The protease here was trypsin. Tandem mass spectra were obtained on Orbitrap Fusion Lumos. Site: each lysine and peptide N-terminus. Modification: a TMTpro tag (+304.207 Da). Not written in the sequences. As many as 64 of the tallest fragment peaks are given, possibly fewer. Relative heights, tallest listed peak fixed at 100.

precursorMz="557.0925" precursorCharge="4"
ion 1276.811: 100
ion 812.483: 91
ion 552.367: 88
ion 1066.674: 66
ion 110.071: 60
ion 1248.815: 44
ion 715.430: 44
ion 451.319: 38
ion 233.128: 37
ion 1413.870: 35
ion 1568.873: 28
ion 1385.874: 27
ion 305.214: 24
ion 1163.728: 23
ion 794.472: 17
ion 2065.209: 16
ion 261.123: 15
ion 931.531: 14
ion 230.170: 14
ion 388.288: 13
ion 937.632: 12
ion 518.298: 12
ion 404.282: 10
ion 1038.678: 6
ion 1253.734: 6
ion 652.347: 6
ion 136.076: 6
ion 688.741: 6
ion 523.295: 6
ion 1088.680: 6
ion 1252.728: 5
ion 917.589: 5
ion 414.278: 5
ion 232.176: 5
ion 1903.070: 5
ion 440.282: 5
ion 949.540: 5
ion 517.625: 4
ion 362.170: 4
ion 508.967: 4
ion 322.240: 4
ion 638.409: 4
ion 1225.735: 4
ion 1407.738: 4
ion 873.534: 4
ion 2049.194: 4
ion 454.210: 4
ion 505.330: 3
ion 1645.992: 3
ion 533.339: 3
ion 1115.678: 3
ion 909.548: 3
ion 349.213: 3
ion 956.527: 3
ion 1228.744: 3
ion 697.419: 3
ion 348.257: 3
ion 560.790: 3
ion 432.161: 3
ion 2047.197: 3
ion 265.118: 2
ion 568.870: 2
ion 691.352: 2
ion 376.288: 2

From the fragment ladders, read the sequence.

Precursor (4+) at m/z 557.0925: neutral mass 2224.341 Da.

y fragments, read from the C-terminus, starting with one water and one proton (19.018):
y1 451.319: +432.301 = K(+304.21)
y2 552.367: +101.048 = T
y3 715.430: +163.063 = Y
y4 812.483: +97.053 = P
y5 949.540: +137.057 = H
Gap between the last y ion and the whole peptide (MH+): 1275.81 = a gap (residues unknown)

b series read N-terminus first; origin at a proton (1.007):
b1 404.282: +403.275 = V with the terminal +304.21
b2 505.330: +101.048 = T
b3 937.632: +432.302 = K(+304.21)
b4 1066.674: +129.042 = E
b5 1163.728: +97.054 = P
b6 1276.811: +113.083 = L/I
b7 1413.870: +137.059 = H

For the matched peptide, VTKEPIHPYTK, the calculated mass is 2224.340 Da. Note that the steps do not separate L from I.

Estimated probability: 99%
Ion assignments:
mz,ion
1276.811,b6
812.483,y4
552.367,y2
1066.674,b4
110.071,H immonium
1248.815,a6
715.430,y3
451.319,y1
233.128,PY-CO internal
1413.870,b7
1385.874,a7
305.214,intact tag
1163.728,b5
794.472,y4-H2O
261.123,PY internal
931.531,y5-H2O
937.632,b3
404.282,b1
1038.678,a4
136.076,Y immonium
949.540,y5
362.170,PYT internal
505.330,b2
349.213,y3-H2O²⁺
697.419,y3-H2O
265.118,YT internal
376.288,a1